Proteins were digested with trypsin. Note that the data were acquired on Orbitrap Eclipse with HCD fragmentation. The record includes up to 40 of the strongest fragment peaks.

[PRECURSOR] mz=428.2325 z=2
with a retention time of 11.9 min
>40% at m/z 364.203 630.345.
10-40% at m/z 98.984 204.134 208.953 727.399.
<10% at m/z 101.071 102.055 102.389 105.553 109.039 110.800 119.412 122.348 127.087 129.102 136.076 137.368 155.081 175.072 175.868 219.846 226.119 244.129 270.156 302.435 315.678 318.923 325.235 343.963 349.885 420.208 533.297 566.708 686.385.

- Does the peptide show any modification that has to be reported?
  No modifications to list.

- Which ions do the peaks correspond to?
  204.134 is y2, 420.208 is y4, 533.297 is y5, 630.345 is y6, 315.678 is y6²⁺, 727.399 is y7, 364.203 is y7²⁺, 226.119 is b3, 129.102 is y1-H2O, 101.071 is a2, 127.087 is int GP-CO, 155.081 is int GP, 102.055 is imm. E

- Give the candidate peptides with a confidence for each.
  AGPPISEGK
Est. probability: 99%

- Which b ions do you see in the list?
  b3.

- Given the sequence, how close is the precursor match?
  Calc. m/z 428.2322, error +0.8 ppm.

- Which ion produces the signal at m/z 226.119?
  That peak, m/z 226.119, is b3: the first 3 residues (AGP), charge 1+.